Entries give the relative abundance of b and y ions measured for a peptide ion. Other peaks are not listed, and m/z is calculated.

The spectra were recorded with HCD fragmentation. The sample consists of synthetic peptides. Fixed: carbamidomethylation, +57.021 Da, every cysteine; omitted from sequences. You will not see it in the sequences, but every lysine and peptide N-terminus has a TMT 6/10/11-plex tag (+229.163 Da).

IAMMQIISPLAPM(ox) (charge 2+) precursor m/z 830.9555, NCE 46
1. 166.0532, int 45 = y1
2. 263.1060, int 100 = y2
3. 334.1431, int 5 = y3
4. 343.2543, int 28 = b1
5. 414.2914, int 43 = b2
6. 545.3318, int 53 = b3
7. 676.3724, int 35 = b4
8. 804.4309, int 48 = b5
9. 917.5150, int 10 = b6
10. 1030.5991, int 2 = b7

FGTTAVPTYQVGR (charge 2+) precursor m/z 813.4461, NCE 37
1. 175.1190, int 33 = y1
2. 232.1404, int 11 = y2
3. 331.2088, int 11 = y3
4. 377.2386, int 34 = b1
5. 434.2601, int 21 = b2
6. 459.2674, int 9 = y4
7. 535.3077, int 22 = b3
8. 622.3307, int 11 = y5
9. 636.3555, int 38 = b4
10. 707.3926, int 100 = b5
11. 723.3784, int 4 = y6
12. 806.4610, int 98 = b6
13. 820.4312, int 68 = y7
14. 903.5137, int 1 = b7
15. 919.4996, int 15 = y8
16. 990.5367, int 18 = y9
17. 1004.5614, int 11 = b8
18. 1091.5844, int 17 = y10
19. 1167.6248, int 5 = b9
20. 1192.6321, int 9 = y11
21. 1249.6536, int 34 = y12
22. 1295.6833, int 3 = b10

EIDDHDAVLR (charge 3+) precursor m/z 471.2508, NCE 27
1. 175.1190, int 17 = y1
2. 288.2030, int 8 = y2
3. 355.7008, int 50 = y6(2+)
4. 359.2128, int 6 = b1
5. 387.2714, int 17 = y3
6. 413.2143, int 95 = y7(2+)
7. 420.2085, int 38 = b5(2+)
8. 458.3085, int 65 = y4
9. 472.2969, int 6 = b2
10. 477.7220, int 80 = b6(2+)
11. 513.2405, int 27 = b7(2+)
12. 527.2698, int 5 = y9(2+)
13. 562.7747, int 13 = b8(2+)
14. 573.3355, int 100 = y5
15. 587.3238, int 83 = b3
16. 619.3167, int 3 = b9(2+)
17. 702.3508, int 88 = b4
18. 710.3944, int 5 = y6
19. 825.4213, int 1 = y7
20. 940.4483, int 2 = y8

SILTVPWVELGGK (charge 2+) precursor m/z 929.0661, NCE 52
1. 317.2022, int 100 = b1
2. 376.2757, int 8 = y1
3. 430.2863, int 71 = b2
4. 433.2972, int 7 = y2
5. 490.3187, int 10 = y3
6. 543.3704, int 49 = b3
7. 603.4027, int 6 = y4
8. 644.4180, int 20 = b4
9. 714.4266, int 2 = y11(2+)
10. 732.4453, int 3 = y5
11. 743.4865, int 2 = b5
12. 831.5137, int 1 = y6
13. 1114.6458, int 1 = y8

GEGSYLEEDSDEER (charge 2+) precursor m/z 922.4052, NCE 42
1. 175.1190, int 100 = y1
2. 287.1917, int 22 = b1
3. 304.1616, int 69 = y2
4. 416.2343, int 29 = b2
5. 433.2041, int 72 = y3
6. 473.2557, int 19 = b3
7. 548.2311, int 6 = y4
8. 560.2878, int 47 = b4
9. 635.2631, int 70 = y5
10. 723.3511, int 58 = b5
11. 750.2900, int 11 = y6
12. 836.4351, int 26 = b6
13. 879.3326, int 9 = y7
14. 965.4777, int 16 = b7
15. 1008.3752, int 4 = y8
16. 1094.5204, int 4 = b8
17. 1121.4594, int 5 = y9
18. 1209.5472, int 6 = b9
19. 1284.5226, int 2 = y10
20. 1411.6062, int 3 = b11
21. 1428.5762, int 6 = y12

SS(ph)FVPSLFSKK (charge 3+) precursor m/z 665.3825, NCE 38
1. 317.2022, int 16 = b1
2. 367.2704, int 3 = y2(2+)
3. 376.2757, int 14 = y1
4. 410.7865, int 9 = y3(2+)
5. 484.2006, int 6 = b2
6. 484.3207, int 13 = y4(2+)
7. 540.8627, int 6 = y5(2+)
8. 584.3787, int 3 = y6(2+)
9. 631.2690, int 2 = b3
10. 632.9051, int 100 = y7(2+)
11. 682.4393, int 14 = y8(2+)
12. 730.3374, int 15 = b4
13. 733.5336, int 3 = y2
14. 755.9735, int 16 = y9(2+)
15. 820.5657, int 7 = y3
16. 967.6341, int 6 = y4
17. 1080.7181, int 1 = y5
18. 1167.7501, int 1 = y6
19. 1264.8030, int 8 = y7

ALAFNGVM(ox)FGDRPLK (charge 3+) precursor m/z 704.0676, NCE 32
1. 301.2073, int 29 = b1
2. 371.7605, int 100 = y4(2+)
3. 376.2757, int 14 = y1
4. 414.2914, int 29 = b2
5. 485.3285, int 29 = b3
6. 586.4125, int 57 = y3
7. 632.3969, int 14 = b4
8. 762.8951, int 14 = b12(2+)
9. 803.4613, int 29 = b6
10. 848.9557, int 14 = y13(2+)
11. 902.5297, int 14 = b7
12. 905.4978, int 29 = y14(2+)

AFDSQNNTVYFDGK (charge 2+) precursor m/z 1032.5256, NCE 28
1. 301.2073, int 11 = b1
2. 376.2757, int 9 = y1
3. 433.2972, int 100 = y2
4. 448.2757, int 9 = b2
5. 548.3242, int 10 = y3
6. 563.3027, int 62 = b3
7. 650.3347, int 7 = b4
8. 695.3926, int 17 = y4
9. 778.3933, int 10 = b5
10. 858.4559, int 22 = y5
11. 892.4362, int 7 = b6
12. 957.5243, int 11 = y6
13. 1006.4791, int 9 = b7
14. 1058.5720, int 8 = y7
15. 1107.5269, int 9 = b8
16. 1172.6149, int 8 = y8
17. 1206.5952, int 19 = b9
18. 1286.6578, int 10 = y9
19. 1369.6586, int 9 = b10
20. 1501.7484, int 23 = y11
21. 1631.7539, int 21 = b12

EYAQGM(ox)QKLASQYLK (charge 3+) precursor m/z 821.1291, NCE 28
1. 359.2128, int 67 = b1
2. 376.2757, int 100 = y1
3. 489.3598, int 33 = y2
4. 522.2761, int 33 = b2
5. 593.3132, int 33 = b3
6. 652.4232, int 33 = y3
7. 705.8762, int 33 = b8(2+)
8. 721.3718, int 33 = b4
9. 762.4183, int 67 = b9(2+)
10. 797.9368, int 67 = b10(2+)
11. 867.5137, int 67 = y5
12. 938.5508, int 67 = y6

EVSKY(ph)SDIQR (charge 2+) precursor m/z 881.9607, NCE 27
1. 175.1190, int 25 = y1
2. 303.1775, int 12 = y2
3. 359.2128, int 19 = b1
4. 416.2616, int 100 = y3
5. 458.2812, int 18 = b2
6. 531.2885, int 3 = y4
7. 545.3132, int 4 = b3
8. 618.3206, int 3 = y5
9. 653.3237, int 5 = y8(2+)
10. 674.3335, int 2 = b7(2+)
11. 702.8579, int 22 = y9(2+)
12. 794.9048, int 11 = b9(2+)
13. 861.3502, int 5 = y6
14. 902.5712, int 4 = b4
15. 1145.6008, int 1 = b5
16. 1218.6082, int 2 = y7
17. 1305.6401, int 5 = y8
18. 1347.6598, int 27 = b7
19. 1588.8024, int 5 = b9

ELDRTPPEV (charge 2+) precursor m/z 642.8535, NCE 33
1. 118.0863, int 3 = y1
2. 344.1816, int 12 = y3
3. 359.2128, int 19 = b1
4. 372.2161, int 16 = b4(2+)
5. 422.7399, int 20 = b5(2+)
6. 441.2344, int 100 = y4
7. 472.2969, int 6 = b2
8. 519.7927, int 10 = b7(2+)
9. 542.2820, int 8 = y5
10. 584.3140, int 68 = b8(2+)
11. 587.3238, int 49 = b3
12. 698.3832, int 45 = y6
13. 743.4249, int 14 = b4
14. 813.4101, int 6 = y7
15. 844.4726, int 16 = b5
16. 926.4942, int 16 = y8

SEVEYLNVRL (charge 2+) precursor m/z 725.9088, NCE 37
1. 132.1019, int 2 = y1
2. 288.2030, int 10 = y2
3. 317.2022, int 27 = b1
4. 387.2714, int 9 = y3
5. 446.2448, int 51 = b2
6. 501.3144, int 10 = y4
7. 545.3132, int 29 = b3
8. 614.3984, int 8 = y5
9. 660.3615, int 31 = b9(2+)
10. 674.3558, int 100 = b4
11. 777.4617, int 28 = y6
12. 837.4192, int 76 = b5
13. 906.5043, int 16 = y7
14. 950.5032, int 32 = b6
15. 1005.5728, int 18 = y8
16. 1064.5461, int 29 = b7
17. 1134.6154, int 12 = y9
18. 1163.6146, int 9 = b8

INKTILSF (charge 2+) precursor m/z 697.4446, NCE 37
1. 166.0863, int 4 = y1
2. 253.1183, int 7 = y2
3. 343.2543, int 15 = b1
4. 457.2972, int 8 = b2
5. 458.3050, int 73 = b4(2+)
6. 514.8470, int 100 = b5(2+)
7. 571.3891, int 71 = b6(2+)
8. 614.9051, int 33 = b7(2+)
9. 814.5551, int 4 = b3
10. 915.6028, int 8 = b4
11. 937.5920, int 5 = y6
12. 1028.6869, int 5 = b5
13. 1051.6349, int 17 = y7
14. 1141.7709, int 1 = b6